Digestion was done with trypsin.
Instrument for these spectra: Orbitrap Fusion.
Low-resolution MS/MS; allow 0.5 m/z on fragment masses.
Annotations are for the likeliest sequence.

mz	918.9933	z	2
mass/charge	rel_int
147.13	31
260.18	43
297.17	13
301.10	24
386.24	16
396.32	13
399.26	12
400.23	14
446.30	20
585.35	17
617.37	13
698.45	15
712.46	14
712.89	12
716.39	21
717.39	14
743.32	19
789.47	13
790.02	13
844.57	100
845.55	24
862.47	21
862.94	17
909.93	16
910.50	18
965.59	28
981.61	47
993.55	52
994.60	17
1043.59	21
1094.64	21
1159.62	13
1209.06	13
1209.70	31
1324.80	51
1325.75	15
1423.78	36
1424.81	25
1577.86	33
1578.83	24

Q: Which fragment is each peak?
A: y_1 at 147.13, y_2 at 260.18, b_4-H2O at 297.17, a_5 at 386.24, b_5-H2O at 396.32, y_4 at 446.30, y_13^2 at 712.46, b_8 at 743.32, b_16^2 at 789.47, y_8 at 844.57, y_8 13C at 845.55, y_17^2 at 862.47, p-H2O^2 at 909.93, a_10 at 965.59, y_9 at 981.61, b_10 at 993.55, b_10 13C at 994.60, y_10 at 1094.64, b_12-H2O at 1159.62, y_11 at 1209.70, y_12 at 1324.80, y_12 13C at 1325.75, y_13 at 1423.78, y_13 13C at 1424.81, b_16 at 1577.86, b_16 13C at 1578.83

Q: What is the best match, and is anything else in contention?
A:
1. IGGSVVDDLHPSTIADIK (prob. 0.99)

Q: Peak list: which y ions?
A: y1, y2, y4, y8, y9, y10, y11, y12, y13 and y17.

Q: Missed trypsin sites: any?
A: No missed cleavages.

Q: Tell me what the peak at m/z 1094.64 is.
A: Identity of m/z 1094.64: y_10 - the last 10 residues (LHPSTIADIK), charge 1+.

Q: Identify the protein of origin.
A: Putative [LysW]-aminoadipate/[LysW]-glutamate kinase (lysZ, A9A1K7), residues 6 to 23.